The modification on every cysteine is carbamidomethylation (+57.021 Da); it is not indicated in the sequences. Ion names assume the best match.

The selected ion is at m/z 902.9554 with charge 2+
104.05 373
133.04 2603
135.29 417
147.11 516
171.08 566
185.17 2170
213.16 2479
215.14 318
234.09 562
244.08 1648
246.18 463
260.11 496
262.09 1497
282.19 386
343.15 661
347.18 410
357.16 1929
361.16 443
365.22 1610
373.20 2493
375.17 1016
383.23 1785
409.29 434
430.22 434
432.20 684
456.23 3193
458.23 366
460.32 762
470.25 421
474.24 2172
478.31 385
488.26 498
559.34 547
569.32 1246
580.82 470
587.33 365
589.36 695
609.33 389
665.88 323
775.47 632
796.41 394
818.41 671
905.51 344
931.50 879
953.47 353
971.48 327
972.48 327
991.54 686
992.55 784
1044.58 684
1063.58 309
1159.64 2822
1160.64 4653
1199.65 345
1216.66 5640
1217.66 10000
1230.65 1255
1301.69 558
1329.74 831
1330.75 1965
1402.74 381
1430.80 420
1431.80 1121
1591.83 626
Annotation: 818.41 (y(7)), 931.50 (y(8)), 1044.58 (y(9)), 1230.65 (y(11)), 1301.69 (y(12)), 1402.74 (y(13)), 104.05 (imm(M))
Match: AAMETAGEIINSAELER
Confidence in the match: 0.90
Chemical formula: C74H125N21O29S; Monoisotopic mass: 1803.8673 Da; Precursor error: +16.0 ppm; Backbone bonds with an ion: 6 of 16; Protein: DEAD-box ATP-dependent RNA helicase CshA (cshA, A0A5F0MT66); Organism: Carnobacterium divergens; Precursor neutral mass: 1803.896 Da; Order not shown by the fragments: A1-E4, G7-E8, N11-R17
Probable second peptide in the scan: IVCTIGPASESVETLVK/2 at m/z 902.00, with 147.11 (y(1)), 213.16 (b(2)), 246.18 (y(2)), 373.20 (b(3)), 460.32 (y(4)), 474.24 (b(4)), 587.33 (b(5)), 589.36 (y(5)), 775.47 (y(7)), 991.54 (y(9)), 1159.64 (y(11)), 1216.66 (y(12)), 1329.74 (y(13)), 1430.80 (y(14))

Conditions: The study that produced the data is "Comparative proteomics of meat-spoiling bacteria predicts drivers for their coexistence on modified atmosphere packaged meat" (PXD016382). Recorded for this sample: material: bacterial cells; medium: meat simulation medium; time: exponential growth phase. Protein cleavage by trypsin. Instrument and fragmentation method: Q Exactive HF-X, HCD.